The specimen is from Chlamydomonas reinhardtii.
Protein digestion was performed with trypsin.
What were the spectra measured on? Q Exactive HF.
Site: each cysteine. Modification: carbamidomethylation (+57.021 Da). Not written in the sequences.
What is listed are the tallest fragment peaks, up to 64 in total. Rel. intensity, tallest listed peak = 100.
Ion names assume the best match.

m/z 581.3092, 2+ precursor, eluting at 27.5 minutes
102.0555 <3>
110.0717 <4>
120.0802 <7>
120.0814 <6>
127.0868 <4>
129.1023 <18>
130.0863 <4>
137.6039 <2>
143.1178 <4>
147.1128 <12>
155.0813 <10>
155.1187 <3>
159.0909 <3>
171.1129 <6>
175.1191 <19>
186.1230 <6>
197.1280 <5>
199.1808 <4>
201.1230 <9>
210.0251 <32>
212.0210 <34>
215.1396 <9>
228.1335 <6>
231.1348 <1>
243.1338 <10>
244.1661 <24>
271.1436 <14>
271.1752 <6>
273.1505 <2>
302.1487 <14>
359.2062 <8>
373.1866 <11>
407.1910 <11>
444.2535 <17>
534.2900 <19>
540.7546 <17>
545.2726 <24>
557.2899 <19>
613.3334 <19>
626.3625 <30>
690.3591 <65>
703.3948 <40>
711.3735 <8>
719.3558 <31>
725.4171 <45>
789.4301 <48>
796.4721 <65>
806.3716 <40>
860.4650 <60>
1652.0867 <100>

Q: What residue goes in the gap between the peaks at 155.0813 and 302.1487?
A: For a gap of 147.0674, the match is phenylalanine (F), with residue mass 147.0684.

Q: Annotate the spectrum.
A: y1 = 175.1191, y4 = 444.2535, y6 = 690.3591, y7 = 789.4301, y8 = 860.4650, b2 = 155.0813, b3 = 302.1487, b4 = 373.1866, y6-CH4SO = 626.3625, y8-CH4SO = 796.4721, a2 = 127.0868, imm(F) = 120.0814

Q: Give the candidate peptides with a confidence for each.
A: GPFAVVM[Oxidation]APTR
Chance of being right: 0.99

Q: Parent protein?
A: RNA helicase (CHLRE_12g539100v5, A0A2K3D5D3), residues 279 to 289.

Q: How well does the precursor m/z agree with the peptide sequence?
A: The calculated m/z equals 581.3079; accordingly, the error equals +2.3 ppm.

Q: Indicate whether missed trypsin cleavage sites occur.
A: No.